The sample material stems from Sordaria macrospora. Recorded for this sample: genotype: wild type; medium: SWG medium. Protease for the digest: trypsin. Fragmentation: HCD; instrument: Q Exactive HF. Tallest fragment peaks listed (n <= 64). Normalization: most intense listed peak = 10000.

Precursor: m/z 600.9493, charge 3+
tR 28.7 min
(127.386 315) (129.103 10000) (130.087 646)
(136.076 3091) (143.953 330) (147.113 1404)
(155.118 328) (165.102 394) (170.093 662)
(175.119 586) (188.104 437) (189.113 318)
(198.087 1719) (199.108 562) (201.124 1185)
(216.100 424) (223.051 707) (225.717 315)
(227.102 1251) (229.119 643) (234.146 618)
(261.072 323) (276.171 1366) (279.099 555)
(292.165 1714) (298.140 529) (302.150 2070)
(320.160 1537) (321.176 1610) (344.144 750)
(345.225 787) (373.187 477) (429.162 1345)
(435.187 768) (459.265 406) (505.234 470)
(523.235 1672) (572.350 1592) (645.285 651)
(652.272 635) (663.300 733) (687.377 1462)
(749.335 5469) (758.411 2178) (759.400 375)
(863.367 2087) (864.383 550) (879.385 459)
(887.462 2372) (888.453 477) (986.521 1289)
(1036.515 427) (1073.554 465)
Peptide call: (+27.99)-KYDLDFKNPESDSSK (medium)
Neutral mass: 1799.826 Da
Labelled peaks: 147.11: y1 +K, 234.15: y2 +S, 321.18: y3 +S, 523.24: y5 +SD, 652.27: y6 +E, 749.34: y7 +P, 863.37: y8 +N, 320.16: b2 +(+27.99)-KY, 435.19: b3 +D, 663.30: b5 +LD, 130.09: y1-17, 302.15: b2-18, 645.29: b5-18, 129.10: a1, 292.17: a2, 199.11: PE-28 internal, 201.12: DL-28 internal, 227.10: PE internal, 229.12: DL internal, 276.17: FK internal, 279.10: YD internal, 344.14: DLD internal, 429.16: PESD internal, 136.08: imm. Y